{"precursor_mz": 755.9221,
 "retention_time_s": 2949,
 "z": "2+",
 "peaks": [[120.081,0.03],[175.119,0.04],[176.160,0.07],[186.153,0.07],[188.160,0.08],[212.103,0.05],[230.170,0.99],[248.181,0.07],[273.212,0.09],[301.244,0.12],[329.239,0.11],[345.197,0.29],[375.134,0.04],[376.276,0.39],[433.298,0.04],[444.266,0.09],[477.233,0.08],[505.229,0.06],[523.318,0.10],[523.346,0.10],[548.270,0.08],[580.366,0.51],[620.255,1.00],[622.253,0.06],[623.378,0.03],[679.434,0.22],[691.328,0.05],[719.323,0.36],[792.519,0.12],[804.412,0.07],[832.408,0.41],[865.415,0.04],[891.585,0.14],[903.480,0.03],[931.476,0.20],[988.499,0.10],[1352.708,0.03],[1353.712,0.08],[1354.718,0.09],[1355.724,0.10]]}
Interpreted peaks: 376.276 y1 +K[TMT6plex], 523.346 y2 +F, 580.366 y3 +G, 679.434 y4 +V, 792.519 y5 +L, 891.585 y6 +V, 345.197 b1 +[TMT6plex]-D, 505.229 b2 +C[Carbamidomethyl], 620.255 b3 +D, 719.323 b4 +V, 832.408 b5 +L, 931.476 b6 +V, 988.499 b7 +G, 477.233 a2, 691.328 a4, 804.412 a5, 903.480 a6, 375.134 internal C[Carbamidomethyl]DV, 120.081 imm. F, 230.170 whole tag
Proposed peptide: [TMT6plex]-DC[Carbamidomethyl]DVLVGFK[TMT6plex] [99%]
Mods: a TMT 6/10/11-plex tag on the N-terminus, carbamidomethylation on C2 and a TMT 6/10/11-plex tag on K9 | Calculated monoisotopic mass: 1509.8267 Da | Precursor mass error: +2.0 ppm | Share of listed intensity explained: 78% | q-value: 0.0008 | Source protein: Serine incorporator 3 (Serinc3, Q9QZI9) | Order not shown by the fragments: none

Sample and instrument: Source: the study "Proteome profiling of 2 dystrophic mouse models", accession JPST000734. Species: Mus musculus. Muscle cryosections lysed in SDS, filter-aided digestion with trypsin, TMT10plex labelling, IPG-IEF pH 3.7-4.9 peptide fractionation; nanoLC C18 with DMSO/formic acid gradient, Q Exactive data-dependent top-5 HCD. Sample details: strain: C57BL/6 background; material: tibialis anterior muscle; health: mixed: healthy and Duchenne muscular dystrophy models; time: 80 weeks of age; multiplexed genotypes: wild type, mdx, mdx52 (3 mice each); fraction: IEF fraction 25. The proteins underwent trypsin digestion. Acquisition details: instrument Q Exactive, fragmentation HCD.